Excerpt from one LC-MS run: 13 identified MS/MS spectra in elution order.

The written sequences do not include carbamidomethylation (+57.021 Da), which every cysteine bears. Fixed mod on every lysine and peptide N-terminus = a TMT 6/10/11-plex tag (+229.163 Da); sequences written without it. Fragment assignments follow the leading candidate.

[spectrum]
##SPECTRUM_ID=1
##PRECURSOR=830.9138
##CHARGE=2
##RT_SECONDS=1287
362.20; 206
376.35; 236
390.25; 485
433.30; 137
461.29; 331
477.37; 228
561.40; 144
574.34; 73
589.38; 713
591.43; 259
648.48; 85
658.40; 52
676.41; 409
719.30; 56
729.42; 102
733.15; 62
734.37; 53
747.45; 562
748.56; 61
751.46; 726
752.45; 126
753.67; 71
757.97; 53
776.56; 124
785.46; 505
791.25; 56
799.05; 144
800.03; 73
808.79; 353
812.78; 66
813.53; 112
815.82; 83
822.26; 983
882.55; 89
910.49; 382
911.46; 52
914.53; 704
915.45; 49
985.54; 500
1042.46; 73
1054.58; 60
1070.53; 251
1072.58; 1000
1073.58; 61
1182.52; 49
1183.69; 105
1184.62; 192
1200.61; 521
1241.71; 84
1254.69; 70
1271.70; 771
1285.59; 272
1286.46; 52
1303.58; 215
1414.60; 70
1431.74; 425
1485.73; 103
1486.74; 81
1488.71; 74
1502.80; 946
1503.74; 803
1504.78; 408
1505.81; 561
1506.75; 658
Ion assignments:
1072.58,y7
822.26,precursor-H2O++
1271.70,y9
751.46,y4
589.38,b3
914.53,y5
747.45,b5
1200.61,y8
985.54,y6
390.25,b1
676.41,b4
910.49,b6
461.29,b2
1285.59,b9
591.43,y3
1070.53,b7
376.35,y1
477.37,y2
362.20,a1
1184.62,b8
561.40,a3
433.30,a2
752.45,y4 isotope
1183.69,y8-NH3
729.42,b5-H2O
648.48,a4
574.34,y3-NH3
1042.46,a7
1254.69,y9-NH3
748.56,b5 isotope
1073.58,y7 isotope
1054.58,y7-H2O
1286.46,b9 isotope
911.46,b6 isotope
658.40,b4-H2O
1182.52,y8-H2O
915.45,y5 isotope
Best match: CAQSAYCNTK
Probability: 0.99
Cleavages seen: 9 of 9
Organism: Homo sapiens
Precursor neutral mass: 1659.813 Da
Stretches of unproven order: none

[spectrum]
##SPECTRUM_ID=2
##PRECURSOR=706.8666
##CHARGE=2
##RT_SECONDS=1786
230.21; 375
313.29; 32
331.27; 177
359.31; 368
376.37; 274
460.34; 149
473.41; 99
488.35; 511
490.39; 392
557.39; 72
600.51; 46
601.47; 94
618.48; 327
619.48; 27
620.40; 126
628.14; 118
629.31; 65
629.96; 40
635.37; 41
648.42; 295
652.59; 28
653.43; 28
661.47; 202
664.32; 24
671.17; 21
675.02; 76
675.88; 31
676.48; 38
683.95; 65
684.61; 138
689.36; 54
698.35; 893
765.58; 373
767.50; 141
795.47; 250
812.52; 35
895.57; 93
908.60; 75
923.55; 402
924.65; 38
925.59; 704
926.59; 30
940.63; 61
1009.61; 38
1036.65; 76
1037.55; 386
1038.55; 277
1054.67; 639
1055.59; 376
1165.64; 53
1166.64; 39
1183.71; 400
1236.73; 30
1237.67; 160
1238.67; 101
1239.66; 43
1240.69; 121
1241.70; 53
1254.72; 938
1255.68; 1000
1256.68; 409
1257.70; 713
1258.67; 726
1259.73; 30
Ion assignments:
698.35,precursor-H2O++
925.59,y5
1054.67,y6
488.35,b2
923.55,b5
490.39,y2
1037.55,b6
1055.59,y6 isotope
765.58,y4
359.31,b1
618.48,y3
648.42,b3
1038.55,b6 isotope
376.37,y1
795.47,b4
331.27,a1
460.34,a2
767.50,a4
620.40,a3
473.41,y2-NH3
601.47,y3-NH3
895.57,a5
1036.65,y6-H2O
908.60,y5-NH3
600.51,y3-H2O
1009.61,a6
924.65,b5 isotope
926.59,y5 isotope
619.48,y3 isotope
Best match: EECFQNK
Probability: 0.99
Cleavages seen: 6 of 6
Organism: Homo sapiens
Precursor neutral mass: 1411.719 Da
Stretches of unproven order: none

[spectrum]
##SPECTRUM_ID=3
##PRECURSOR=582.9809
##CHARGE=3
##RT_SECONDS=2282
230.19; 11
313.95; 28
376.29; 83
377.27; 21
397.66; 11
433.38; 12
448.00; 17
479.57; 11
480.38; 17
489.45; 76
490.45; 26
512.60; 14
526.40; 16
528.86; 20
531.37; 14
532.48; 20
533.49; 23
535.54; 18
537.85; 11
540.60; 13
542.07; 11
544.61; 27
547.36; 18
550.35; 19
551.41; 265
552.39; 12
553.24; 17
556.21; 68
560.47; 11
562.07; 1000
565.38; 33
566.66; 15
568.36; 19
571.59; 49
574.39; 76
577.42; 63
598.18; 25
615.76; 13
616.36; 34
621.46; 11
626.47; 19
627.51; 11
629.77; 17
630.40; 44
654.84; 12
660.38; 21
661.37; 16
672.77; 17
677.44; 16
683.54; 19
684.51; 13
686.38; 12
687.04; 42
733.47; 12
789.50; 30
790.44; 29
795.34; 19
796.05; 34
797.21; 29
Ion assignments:
376.29,y1
489.45,y2
789.50,b5
313.95,y3++
544.61,y7++
490.45,y2 isotope
377.27,y1 isotope
660.38,b4
Best match: AMVEEM(+15.99)QGHLK
Probability: 0.90
Cleavages seen: 5 of 10
Organism: Homo sapiens
Precursor neutral mass: 1745.921 Da
Stretches of unproven order: A1-E4, M6-G8

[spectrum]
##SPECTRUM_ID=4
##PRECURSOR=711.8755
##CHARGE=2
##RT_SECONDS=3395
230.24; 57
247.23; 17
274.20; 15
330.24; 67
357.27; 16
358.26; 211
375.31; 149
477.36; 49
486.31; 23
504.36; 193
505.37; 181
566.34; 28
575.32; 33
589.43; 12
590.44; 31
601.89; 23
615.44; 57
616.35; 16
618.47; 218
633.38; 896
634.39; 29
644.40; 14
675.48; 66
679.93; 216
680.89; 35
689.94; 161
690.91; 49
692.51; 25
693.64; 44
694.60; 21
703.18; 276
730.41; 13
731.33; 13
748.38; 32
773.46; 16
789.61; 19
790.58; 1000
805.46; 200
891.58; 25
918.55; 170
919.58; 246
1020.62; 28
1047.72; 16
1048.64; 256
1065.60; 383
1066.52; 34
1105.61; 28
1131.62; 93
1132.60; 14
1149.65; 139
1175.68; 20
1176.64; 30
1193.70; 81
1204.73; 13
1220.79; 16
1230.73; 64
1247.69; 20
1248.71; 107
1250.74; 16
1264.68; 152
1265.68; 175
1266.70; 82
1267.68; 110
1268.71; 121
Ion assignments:
790.58,b5
633.38,y3
1065.60,y7
703.18,precursor-H2O++
1048.64,y7-NH3
358.26,b1
505.37,b2 or y2
918.55,y6
330.24,a1
615.44,y3-H2O
477.36,a2
1066.52,y7 isotope
634.39,y3 isotope
Best match: QM(+15.99)NGNQEK
Probability: 0.85
Other candidates: other (prob. 0.15)
Cleavages seen: 3 of 7
Organism: Homo sapiens
Precursor neutral mass: 1421.736 Da
Stretches of unproven order: N3-N5, Q6-K8

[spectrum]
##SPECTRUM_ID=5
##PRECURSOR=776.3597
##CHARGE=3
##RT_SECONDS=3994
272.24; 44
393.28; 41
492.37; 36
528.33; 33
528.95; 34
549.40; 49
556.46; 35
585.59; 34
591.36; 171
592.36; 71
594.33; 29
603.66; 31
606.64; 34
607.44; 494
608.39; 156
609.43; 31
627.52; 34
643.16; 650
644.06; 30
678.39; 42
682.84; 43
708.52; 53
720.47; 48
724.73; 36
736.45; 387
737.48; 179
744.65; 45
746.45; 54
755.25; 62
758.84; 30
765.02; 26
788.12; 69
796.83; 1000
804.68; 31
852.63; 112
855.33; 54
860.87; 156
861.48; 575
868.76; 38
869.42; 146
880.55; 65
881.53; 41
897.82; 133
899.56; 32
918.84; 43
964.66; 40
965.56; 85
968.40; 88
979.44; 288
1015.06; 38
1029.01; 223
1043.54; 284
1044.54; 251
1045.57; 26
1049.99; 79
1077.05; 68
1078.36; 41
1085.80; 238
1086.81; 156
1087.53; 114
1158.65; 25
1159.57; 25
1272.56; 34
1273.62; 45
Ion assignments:
796.83,y12++
643.16,b8++
607.44,b3
736.45,b4
1043.54,y8
737.48,b4 isotope
591.36,y5
608.39,b3 isotope
860.87,y13++
897.82,b12++
968.40,y15++
592.36,y5 isotope
1077.05,b15++
880.55,y7
720.47,y6
272.24,y2
393.28,b1
492.37,b2
1272.56,y10
899.56,b5
804.68,b10++
1158.65,y9
Best match: YVDEYRNDYCEGYVPR
Probability: 0.99
Cleavages seen: 14 of 15
Organism: Homo sapiens
Precursor neutral mass: 2326.057 Da
Stretches of unproven order: Y13-V14

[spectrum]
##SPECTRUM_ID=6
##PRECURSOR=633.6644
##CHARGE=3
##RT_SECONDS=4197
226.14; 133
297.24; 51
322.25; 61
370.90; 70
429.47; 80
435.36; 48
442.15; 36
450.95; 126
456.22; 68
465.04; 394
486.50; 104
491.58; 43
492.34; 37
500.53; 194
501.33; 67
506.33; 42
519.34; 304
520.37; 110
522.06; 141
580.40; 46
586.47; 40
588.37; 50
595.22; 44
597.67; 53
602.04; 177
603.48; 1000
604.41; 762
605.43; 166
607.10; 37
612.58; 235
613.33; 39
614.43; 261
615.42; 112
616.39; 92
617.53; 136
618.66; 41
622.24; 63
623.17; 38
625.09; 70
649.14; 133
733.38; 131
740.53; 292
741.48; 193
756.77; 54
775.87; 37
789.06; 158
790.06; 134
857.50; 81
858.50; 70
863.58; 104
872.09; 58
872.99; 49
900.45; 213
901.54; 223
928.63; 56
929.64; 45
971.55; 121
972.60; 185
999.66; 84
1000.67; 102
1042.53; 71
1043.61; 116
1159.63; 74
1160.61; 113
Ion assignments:
603.48,y5
465.04,b7++
519.34,b3
740.53,y6
614.43,b4-H2O
900.45,y7
500.53,b8++
522.06,y9++
649.14,b10++
450.95,y7++
971.55,y8
615.42,b4-H2O isotope
520.37,b3 isotope
486.50,y8++
999.66,b8
857.50,b6
1159.63,b9
1042.53,y9
370.90,y6++
322.25,y2
928.63,b7
435.36,y3
580.40,b9++
506.33,y4
Best match: DSSLPQAACHPAIFR
Probability: 0.99
Cleavages seen: 9 of 14
Organism: Homo sapiens
Precursor neutral mass: 1897.971 Da
Stretches of unproven order: D1-S3, L4-Q6, F14-R15

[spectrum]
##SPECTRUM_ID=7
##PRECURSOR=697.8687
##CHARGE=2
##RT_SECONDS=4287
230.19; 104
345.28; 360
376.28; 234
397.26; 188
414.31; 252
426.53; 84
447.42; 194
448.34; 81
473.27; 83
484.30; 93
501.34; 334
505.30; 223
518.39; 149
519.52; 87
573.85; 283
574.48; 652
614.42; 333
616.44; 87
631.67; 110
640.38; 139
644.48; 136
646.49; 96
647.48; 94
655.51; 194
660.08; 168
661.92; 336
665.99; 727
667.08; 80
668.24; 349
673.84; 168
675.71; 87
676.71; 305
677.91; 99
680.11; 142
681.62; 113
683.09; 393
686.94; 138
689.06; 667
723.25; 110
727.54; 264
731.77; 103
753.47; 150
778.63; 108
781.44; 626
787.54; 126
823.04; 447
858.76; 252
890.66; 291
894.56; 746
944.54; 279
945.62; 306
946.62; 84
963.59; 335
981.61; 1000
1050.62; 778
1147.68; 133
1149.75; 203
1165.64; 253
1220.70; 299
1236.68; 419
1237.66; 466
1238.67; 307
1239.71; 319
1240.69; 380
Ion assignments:
981.61,b6
1050.62,y9
894.56,b5
689.06,precursor-H2O++
781.44,b4
345.28,b1
668.24,b3
963.59,b6-H2O
501.34,y5
614.42,y6
1220.70,b9
890.66,y8
727.54,y7
414.31,y4
505.30,b2
1149.75,b8
397.26,y4-NH3
753.47,a4
640.38,a3
484.30,y5-NH3
Best match: DCYLLSPAAR
Probability: 0.99
Cleavages seen: 8 of 9
Organism: Homo sapiens
Precursor neutral mass: 1393.723 Da
Stretches of unproven order: P7-A8

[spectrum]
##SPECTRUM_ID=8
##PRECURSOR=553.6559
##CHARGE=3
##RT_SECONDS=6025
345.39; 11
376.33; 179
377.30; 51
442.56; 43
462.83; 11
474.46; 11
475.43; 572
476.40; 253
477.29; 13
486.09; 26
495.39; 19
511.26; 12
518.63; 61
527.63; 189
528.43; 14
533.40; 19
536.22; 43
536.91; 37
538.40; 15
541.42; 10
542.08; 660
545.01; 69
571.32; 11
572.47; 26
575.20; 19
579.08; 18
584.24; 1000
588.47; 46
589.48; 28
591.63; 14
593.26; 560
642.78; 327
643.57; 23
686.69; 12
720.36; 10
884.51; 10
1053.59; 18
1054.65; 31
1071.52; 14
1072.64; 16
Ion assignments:
584.24,b8-H2O++
475.43,y2
593.26,b8++
642.78,b9++
527.63,b7-H2O++
376.33,y1
588.47,y3
442.56,b5++
536.22,b7++
1054.65,b7-NH3
486.09,b6++
Best match: FSQQYSTIVK
Probability: 0.99
Cleavages seen: 5 of 9
Organism: Homo sapiens
Precursor neutral mass: 1657.946 Da
Stretches of unproven order: F1-Y5

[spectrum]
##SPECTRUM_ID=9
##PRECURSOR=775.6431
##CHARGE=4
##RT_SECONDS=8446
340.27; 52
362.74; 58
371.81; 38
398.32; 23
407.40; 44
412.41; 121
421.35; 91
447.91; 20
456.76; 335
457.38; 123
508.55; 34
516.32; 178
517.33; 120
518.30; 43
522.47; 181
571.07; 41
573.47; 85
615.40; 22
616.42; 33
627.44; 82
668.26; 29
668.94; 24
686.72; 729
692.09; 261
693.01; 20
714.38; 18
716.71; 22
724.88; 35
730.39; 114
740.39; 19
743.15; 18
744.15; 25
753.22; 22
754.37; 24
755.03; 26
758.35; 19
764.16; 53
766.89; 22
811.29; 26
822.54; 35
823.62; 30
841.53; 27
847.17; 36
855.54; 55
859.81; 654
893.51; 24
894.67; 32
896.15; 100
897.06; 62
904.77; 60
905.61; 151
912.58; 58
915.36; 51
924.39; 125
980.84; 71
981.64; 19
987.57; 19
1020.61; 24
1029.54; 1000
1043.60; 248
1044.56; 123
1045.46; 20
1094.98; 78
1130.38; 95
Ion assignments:
686.72,y16+++
859.81,y13++
456.76,b6++
692.09,b10++
1043.60,b7
522.47,b7++
924.39,y14++
1044.56,b7 isotope
730.39,y17+++
1130.38,y18++
421.35,b5++
573.47,y13+++
627.44,b9++ or a3
912.58,b6
841.53,b5
Best match: HCQSVAMPIEPGDIGYVDTTHWK
Probability: 0.99
Cleavages seen: 5 of 22
Organism: Homo sapiens
Precursor neutral mass: 3098.543 Da
Stretches of unproven order: H1-V5, P8-I9, P11-K23

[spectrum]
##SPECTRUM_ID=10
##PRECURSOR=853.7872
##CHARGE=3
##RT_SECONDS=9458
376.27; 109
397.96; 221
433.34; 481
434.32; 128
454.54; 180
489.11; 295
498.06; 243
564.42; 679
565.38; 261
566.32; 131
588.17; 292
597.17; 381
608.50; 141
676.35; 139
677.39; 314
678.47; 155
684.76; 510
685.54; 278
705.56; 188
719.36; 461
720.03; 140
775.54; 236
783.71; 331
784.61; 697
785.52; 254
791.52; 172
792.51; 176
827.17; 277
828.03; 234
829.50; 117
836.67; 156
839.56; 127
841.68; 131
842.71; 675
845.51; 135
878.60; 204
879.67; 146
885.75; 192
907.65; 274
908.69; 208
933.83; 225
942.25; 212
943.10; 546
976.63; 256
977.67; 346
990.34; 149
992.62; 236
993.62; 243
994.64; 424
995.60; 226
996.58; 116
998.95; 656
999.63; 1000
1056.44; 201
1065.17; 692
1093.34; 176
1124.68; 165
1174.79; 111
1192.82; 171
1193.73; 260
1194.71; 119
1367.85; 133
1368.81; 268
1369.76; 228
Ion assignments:
784.61,b13++
564.42,y3
998.95,b17++
684.76,y10++
433.34,y2
719.36,b12++
994.64,b8
597.17,b10++
783.71,y12++
677.39,y4
827.17,y13++
907.65,b7
565.38,y3 isotope
976.63,b8-H2O or y16++
498.06,b8++
992.62,y7
995.60,b8 isotope
397.96,b6++
942.25,b16++
878.60,y6
454.54,b7++
791.52,y5
1192.82,b10
678.47,y4 isotope
879.67,y6 isotope
608.50,b4
1367.85,y10
841.68,b14++
434.32,y2 isotope
376.27,y1
Best match: LGAHEGLSPTPFMNSNLMGK
Probability: 0.99
Cleavages seen: 13 of 19
Organism: Homo sapiens
Precursor neutral mass: 2558.340 Da
Stretches of unproven order: L1-H4, E5-G6, P9-T10, P11-F12

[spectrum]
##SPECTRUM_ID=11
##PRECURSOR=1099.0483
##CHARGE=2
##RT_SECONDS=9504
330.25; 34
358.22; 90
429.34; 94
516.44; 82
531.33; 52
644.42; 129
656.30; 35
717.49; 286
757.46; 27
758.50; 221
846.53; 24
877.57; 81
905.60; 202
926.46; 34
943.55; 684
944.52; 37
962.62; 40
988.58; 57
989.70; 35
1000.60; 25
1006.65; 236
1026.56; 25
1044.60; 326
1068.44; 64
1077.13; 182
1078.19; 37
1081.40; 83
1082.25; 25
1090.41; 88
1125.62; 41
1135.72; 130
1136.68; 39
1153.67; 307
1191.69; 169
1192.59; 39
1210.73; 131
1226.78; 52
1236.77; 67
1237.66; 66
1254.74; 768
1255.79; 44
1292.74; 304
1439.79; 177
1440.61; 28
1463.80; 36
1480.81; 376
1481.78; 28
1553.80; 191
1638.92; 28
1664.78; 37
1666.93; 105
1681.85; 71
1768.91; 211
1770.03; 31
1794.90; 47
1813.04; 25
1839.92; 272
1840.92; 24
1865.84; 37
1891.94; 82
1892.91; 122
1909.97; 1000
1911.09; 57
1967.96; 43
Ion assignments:
1909.97,b15
1254.74,b9
943.55,y8
1480.81,b11
1044.60,y9
1153.67,b8
1292.74,y11
717.49,y6
1839.92,y16
1006.65,b7
758.50,b5
1768.91,y15
905.60,b6
1553.80,y13
1439.79,y12
1191.69,y10
1135.72,b8-H2O
644.42,b4
1892.91,b15-NH3
1666.93,b12
429.34,b2
358.22,b1
1090.41,precursor-H2O++
516.44,b3
1891.94,b15-H2O
877.57,a6
1681.85,y14
1236.77,b9-H2O
1911.09,b15 isotope
988.58,b7-H2O
1226.78,a9
531.33,y5
1794.90,b14
1255.79,b9 isotope
1125.62,a8
1192.59,y10 isotope
944.52,y8 isotope
1664.78,y14-NH3
1463.80,b11-NH3
926.46,y8-NH3
330.25,a1
1770.03,y15 isotope
1440.61,y12 isotope
1638.92,a12
1481.78,b11 isotope
1026.56,y9-H2O
846.53,y7
1840.92,y16 isotope
Best match: QASQNFTFTPEWGADLR
Probability: 0.99
Cleavages seen: 14 of 16
Organism: Homo sapiens
Precursor neutral mass: 2196.082 Da
Stretches of unproven order: G13-A14, L16-R17

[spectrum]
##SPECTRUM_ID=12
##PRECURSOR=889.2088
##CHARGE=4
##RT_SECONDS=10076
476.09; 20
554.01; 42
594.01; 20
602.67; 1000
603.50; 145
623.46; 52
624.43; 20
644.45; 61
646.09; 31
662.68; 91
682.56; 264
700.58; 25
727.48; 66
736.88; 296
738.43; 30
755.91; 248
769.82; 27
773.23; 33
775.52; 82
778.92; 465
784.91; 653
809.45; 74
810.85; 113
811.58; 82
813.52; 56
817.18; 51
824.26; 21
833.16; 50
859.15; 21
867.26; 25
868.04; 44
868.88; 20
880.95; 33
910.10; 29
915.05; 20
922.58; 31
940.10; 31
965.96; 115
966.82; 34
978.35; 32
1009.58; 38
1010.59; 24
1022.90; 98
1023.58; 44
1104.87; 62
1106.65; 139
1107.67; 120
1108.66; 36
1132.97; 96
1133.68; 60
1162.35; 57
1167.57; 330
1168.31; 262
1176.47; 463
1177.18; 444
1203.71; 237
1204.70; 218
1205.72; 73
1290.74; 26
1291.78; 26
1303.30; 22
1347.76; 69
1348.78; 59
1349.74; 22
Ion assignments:
602.67,y11++
1176.47,b21++
755.91,y14++
1203.71,y11
1204.70,y11 isotope
1106.65,y10
1107.67,y10 isotope
965.96,b17++
1022.90,b18++
1132.97,b20++
662.68,b11++
809.45,y7
1347.76,y13
1348.78,y13 isotope
813.52,b7
623.46,y5
1009.58,y9
922.58,y8
738.43,y6
1290.74,y12
1291.78,y12 isotope
700.58,b6
1010.59,y9 isotope
624.43,y5 isotope
Best match: GSALAALHCGRPPESPVNYGSPPSIADTLFSR
Probability: 0.99
Cleavages seen: 14 of 31
Organism: Homo sapiens
Precursor neutral mass: 3552.806 Da
Stretches of unproven order: G1-A6, H8-R11, P12-V17, T28-R32

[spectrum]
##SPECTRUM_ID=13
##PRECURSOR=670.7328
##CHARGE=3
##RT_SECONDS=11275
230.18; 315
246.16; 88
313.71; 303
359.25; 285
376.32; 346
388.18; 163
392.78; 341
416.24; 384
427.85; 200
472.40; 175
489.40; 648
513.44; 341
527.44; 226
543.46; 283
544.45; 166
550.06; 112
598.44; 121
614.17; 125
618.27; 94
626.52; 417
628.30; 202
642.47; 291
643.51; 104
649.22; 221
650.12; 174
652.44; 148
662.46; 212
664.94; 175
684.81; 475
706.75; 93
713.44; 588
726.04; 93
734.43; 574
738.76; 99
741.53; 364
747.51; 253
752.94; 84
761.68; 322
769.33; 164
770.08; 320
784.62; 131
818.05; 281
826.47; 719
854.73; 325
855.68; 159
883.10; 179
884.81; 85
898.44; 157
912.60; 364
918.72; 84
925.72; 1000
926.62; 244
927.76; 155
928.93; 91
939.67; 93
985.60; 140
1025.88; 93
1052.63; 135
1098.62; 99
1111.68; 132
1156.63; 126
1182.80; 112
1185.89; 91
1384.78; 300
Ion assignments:
489.40,y2
713.44,b5
626.52,y3
912.60,b7
741.53,y4
376.32,y1
392.78,b6++
513.44,b8++
854.73,y5
761.68,b12++
313.71,y3++
1384.78,b11
359.25,y1-NH3
818.05,b13++
527.44,b3
664.94,precursor-H2O+++
472.40,y2-NH3
985.60,y6
784.62,b6
1156.63,b9
614.17,y8++
598.44,b4
550.06,y7++
1098.62,y7
Best match: ALLADAQLMLDHLK
Probability: 0.99
Cleavages seen: 11 of 13
Organism: Homo sapiens
Precursor neutral mass: 2009.177 Da
Stretches of unproven order: A1-L3

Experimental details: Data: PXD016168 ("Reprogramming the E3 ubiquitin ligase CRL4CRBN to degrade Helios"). Sample: Homo sapiens. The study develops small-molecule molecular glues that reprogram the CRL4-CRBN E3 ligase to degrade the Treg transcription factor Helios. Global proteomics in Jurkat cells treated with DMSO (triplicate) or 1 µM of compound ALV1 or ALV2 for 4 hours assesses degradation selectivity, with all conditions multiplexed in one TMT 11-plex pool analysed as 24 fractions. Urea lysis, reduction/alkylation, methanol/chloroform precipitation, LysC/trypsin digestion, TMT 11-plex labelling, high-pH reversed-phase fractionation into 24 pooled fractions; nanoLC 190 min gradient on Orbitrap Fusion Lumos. Recorded for this sample: run type: fraction series; strain: Jurkat; material: cells; health: T-cell acute lymphoblastic leukemia cell line; time: 4 hours; tmt channels: vehicle (DMSO) x3, ALV1 1 µM, ALV2 1 µM; fraction: 12. Digestion: trypsin. The mass spectrometer used was Orbitrap Fusion Lumos, with CID as the fragmentation method. Fragment tolerance: 0.5 m/z.